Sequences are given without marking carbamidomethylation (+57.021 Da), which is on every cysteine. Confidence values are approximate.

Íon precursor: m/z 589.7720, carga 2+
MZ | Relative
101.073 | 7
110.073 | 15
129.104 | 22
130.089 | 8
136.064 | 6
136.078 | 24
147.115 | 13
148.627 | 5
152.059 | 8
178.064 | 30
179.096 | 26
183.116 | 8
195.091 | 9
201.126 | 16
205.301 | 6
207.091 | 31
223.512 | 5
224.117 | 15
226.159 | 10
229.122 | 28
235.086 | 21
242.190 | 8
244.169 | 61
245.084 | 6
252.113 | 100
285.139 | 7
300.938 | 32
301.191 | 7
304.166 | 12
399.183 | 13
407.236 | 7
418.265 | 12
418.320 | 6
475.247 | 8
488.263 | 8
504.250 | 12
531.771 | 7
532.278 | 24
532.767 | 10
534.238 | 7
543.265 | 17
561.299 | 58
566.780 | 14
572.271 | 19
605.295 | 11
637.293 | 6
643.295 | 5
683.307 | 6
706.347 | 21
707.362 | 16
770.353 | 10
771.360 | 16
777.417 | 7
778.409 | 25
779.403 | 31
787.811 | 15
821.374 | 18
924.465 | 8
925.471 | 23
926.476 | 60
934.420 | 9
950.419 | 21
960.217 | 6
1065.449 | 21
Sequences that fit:
  LDEDTTAEER: 90%
PTMs: none | Calculated mass: 1177.5099 Da | Error: +16.6 ppm | Matched intensity: 14% | Backbone bonds with an ion: 7 of 9 | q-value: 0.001 | From protein: Purine nucleoside phosphorylase DeoD-type (deoD, A0A1D2K8X1) | Position in protein: 208-217 | Species: Brochothrix thermosphacta | Neutral mass: 1177.529 Da | Cleavage: one end was not made by the enzyme
Matched peaks: 304.166 -> y2, 504.250 -> y4, 605.295 -> y5, 706.347 -> y6, 821.374 -> y7, 950.419 -> y8, 1065.449 -> y9, 229.122 -> b2, 201.126 -> a2

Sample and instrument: Recorded for this sample: material: bacterial cells; medium: meat simulation medium; time: exponential growth phase. Proteins were digested with trypsin. Instrument: Q Exactive HF-X, HCD.